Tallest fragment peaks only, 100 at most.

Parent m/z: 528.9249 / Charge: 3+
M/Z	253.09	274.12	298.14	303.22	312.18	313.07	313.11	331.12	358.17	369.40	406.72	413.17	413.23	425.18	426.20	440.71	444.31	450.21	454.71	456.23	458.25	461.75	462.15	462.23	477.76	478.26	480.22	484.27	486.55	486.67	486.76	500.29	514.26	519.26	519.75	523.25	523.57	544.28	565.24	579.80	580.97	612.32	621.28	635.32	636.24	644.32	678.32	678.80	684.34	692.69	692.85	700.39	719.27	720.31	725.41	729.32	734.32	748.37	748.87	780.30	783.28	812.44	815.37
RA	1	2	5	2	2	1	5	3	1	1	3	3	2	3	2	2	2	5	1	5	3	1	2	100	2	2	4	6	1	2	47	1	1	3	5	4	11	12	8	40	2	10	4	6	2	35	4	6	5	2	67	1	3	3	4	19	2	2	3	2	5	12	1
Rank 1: AEPEADGPSASELRR
Match confidence: very high
Calculated mass: 1583.7540 Da
Mass error: -0.7 ppm
Protein match: Polyketide synthase (MXAN_4527, Q1D3S8)
Order not fixed by the main ion series: A1-E2, P8-E12, L13-R15
Marked peaks: y13³⁺ (462.23); y13²⁺ (692.85); y9²⁺ (486.76); y11²⁺ (579.80); y12²⁺ (644.32); y10²⁺ (544.28); y12-H2O²⁺ (635.32); y13-NH3²⁺ (684.34); b3 (298.14); p-NH3³⁺ (523.25); int. PEAD (413.17); y8²⁺ (458.25); y14-H2O²⁺ 13C (748.87); y9-H2O²⁺ (477.76); y3 (444.31); y14-H2O²⁺ (748.37)

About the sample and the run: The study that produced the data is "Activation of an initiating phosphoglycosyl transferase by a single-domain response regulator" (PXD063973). Taxonomy: Myxococcus xanthus DK 1622. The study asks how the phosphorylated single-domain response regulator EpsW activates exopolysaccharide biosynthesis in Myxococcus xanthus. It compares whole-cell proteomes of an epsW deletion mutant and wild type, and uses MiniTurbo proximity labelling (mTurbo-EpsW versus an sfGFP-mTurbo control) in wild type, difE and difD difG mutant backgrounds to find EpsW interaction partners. Conditions of this sample: strain: DK1622 background; material: cells. Proteolysis was carried out with trypsin. The mass spectrometer used was Orbitrap Exploris 480, with HCD as the fragmentation method.